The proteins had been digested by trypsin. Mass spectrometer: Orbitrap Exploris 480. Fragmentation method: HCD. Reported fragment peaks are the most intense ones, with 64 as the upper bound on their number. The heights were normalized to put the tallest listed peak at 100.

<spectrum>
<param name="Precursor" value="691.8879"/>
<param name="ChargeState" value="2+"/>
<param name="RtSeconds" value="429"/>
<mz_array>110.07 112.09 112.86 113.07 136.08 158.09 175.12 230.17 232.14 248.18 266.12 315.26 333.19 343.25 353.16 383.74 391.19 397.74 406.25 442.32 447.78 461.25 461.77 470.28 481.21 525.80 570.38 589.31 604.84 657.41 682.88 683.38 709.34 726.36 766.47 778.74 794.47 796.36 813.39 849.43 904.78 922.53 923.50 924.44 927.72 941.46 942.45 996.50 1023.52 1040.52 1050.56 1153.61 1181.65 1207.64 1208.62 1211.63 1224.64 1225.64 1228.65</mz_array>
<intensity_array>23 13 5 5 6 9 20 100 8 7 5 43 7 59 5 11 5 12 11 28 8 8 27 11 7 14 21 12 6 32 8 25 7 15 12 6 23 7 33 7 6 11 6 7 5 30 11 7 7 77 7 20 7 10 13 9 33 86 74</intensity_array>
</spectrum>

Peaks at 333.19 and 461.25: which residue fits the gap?
The gap amounts to 128.06; the matching residue is glutamine (Q) at residue mass 128.06.

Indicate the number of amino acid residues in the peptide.
10 residues in total.

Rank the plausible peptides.
  [TMT6plex]-IVQSHQQTGR, secure

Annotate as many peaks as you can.
110.07: imm(H), 112.09: imm(R-NH3), 158.09: y1-NH3, 175.12: y1, 230.17: cleaved tag, 232.14: y2, 315.26: a1, 333.19: y3, 343.25: b1, 353.16: internal-QSH, 397.74: b5 2+, 442.32: b2, 461.25: y4, 461.77: b6 2+, 481.21: internal-QSHQ, 525.80: b7 2+, 570.38: b3, 589.31: y5, 604.84: b9 2+, 657.41: b4, 682.88: precursor-H2O 2+, 683.38: precursor-NH3 2+, 709.34: y6-NH3, 726.36: y6, 794.47: b5, 796.36: y7-NH3, 813.39: y7, 922.53: b6, 924.44: y8-NH3, 941.46: y8, 1023.52: y9-NH3, 1040.52: y9